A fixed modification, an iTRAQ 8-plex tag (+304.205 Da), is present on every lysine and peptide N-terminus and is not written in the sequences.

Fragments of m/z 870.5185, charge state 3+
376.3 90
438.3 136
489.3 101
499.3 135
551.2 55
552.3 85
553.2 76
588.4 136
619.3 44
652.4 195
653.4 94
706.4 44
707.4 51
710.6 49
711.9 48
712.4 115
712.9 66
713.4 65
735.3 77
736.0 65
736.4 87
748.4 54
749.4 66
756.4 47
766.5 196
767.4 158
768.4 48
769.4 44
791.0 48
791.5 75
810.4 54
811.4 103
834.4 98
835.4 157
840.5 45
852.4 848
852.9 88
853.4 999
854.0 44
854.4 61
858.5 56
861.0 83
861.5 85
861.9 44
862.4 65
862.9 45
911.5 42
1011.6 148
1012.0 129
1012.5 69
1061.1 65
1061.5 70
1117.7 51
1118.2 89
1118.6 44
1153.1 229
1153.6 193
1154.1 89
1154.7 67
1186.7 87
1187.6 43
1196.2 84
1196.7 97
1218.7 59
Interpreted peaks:
m/z 835.4: y4
m/z 1186.7: y7 +STY
m/z 736.4: y10 2+ +ANV
m/z 1011.6: y15 2+
m/z 1061.1: y16 2+ +V
m/z 1118.2: y17 2+ +I
m/z 376.3: b1 +A
m/z 489.3: b2 +I
m/z 588.4: b3 +V
m/z 911.5: b6 +PIL
m/z 712.4: b11 2+
m/z 1153.1: b16-NH3 2+ or b16-H2O 2+
m/z 1187.6: y7 isotope
Assignment: AIVPILLDANVSTYDKIR
Probability correct: 90%
Theoretical neutral mass: 2608.5413 Da
Precursor error: -2.9 ppm
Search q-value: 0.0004
From protein: Syntaxin-binding protein 1 (STXBP1, P61764)
Taxon: Homo sapiens
Neutral mass: 2608.534 Da
Residues whose order the peaks leave open: P4-L6, L7-D8, A9-V11, S12-Y14, D15-R18

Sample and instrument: The biological material was derived from Homo sapiens. Conditions of this sample: material: brain frontal lobe extract; clinical group: non-dementia postmortem; extract: streptavidin affinity capture eluate with biotinylated somatostatin peptide baits; mixed baits: SST28, SST14, SST14Δ7–10 control. Digest: trypsin. Fragmentation by CID; spectra measured on Orbitrap Fusion ETD. MS2 resolution: low (0.5 m/z tolerance).